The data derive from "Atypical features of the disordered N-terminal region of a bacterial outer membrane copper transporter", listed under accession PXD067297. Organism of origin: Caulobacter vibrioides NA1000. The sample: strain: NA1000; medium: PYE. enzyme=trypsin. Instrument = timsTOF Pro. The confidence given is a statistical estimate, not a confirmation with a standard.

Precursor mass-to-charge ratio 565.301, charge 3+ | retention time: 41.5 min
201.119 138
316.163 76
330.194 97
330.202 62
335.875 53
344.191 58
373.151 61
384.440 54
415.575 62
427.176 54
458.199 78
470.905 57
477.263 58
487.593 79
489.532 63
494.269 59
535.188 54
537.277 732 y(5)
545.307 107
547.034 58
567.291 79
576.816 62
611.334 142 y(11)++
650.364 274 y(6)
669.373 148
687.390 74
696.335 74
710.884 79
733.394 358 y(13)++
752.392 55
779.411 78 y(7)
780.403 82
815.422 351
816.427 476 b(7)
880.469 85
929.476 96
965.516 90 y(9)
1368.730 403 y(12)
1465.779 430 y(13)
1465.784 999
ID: DLPFAK[+57.0215]SVEIGAAYR - moderate
Measured neutral mass: 1692.881 Da